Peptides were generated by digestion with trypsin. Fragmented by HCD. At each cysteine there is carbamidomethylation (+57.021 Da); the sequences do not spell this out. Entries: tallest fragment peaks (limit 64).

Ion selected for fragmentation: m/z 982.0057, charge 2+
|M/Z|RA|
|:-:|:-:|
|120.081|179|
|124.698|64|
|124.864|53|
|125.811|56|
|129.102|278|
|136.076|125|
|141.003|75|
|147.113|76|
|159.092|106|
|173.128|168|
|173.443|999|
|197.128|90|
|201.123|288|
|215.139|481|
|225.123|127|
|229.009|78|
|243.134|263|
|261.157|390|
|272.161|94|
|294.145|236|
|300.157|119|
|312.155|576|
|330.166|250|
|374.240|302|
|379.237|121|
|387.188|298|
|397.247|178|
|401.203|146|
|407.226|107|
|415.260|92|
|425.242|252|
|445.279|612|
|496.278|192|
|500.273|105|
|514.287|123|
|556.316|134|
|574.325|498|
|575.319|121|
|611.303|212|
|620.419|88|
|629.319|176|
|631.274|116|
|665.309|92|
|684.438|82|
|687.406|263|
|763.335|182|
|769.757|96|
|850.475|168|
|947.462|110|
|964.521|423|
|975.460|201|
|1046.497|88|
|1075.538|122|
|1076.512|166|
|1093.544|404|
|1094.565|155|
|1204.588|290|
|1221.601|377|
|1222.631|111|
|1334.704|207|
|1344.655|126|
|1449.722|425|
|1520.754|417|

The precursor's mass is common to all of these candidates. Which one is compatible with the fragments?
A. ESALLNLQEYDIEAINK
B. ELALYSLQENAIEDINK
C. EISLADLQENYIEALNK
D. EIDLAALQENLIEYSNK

C. Matched b and y ions: 9 for A, 4 for B, 18 for C and 3 for D.

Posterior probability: 99%
Labelled peaks: 129.10 (y1-H2O) | 136.08 (immonium Y) | 147.11 (y1) | 173.13 (internal-IS-CO) | 201.12 (internal-IS) | 215.14 (a2) | 225.12 (b2-H2O) | 243.13 (b2) | 261.16 (y2) | 272.16 (internal-SLA) | 300.16 (internal-LAD) | 312.16 (b3-H2O) | 330.17 (b3) | 374.24 (y3) | 387.19 (internal-SLAD) | 425.24 (b4-H2O) | 445.28 (y4) | 496.28 (b5-H2O) | 514.29 (b5) | 556.32 (y5-H2O) | 574.33 (y5) | 611.30 (y10(2+)) | 629.32 (b6) | 687.41 (y6) | 850.48 (y7) | 964.52 (y8) | 1075.54 (y9-H2O) | 1076.51 (y9-NH3) | 1093.54 (y9) | 1204.59 (y10-NH3) | 1221.60 (y10) | 1334.70 (y11) | 1449.72 (y12) | 1520.75 (y13)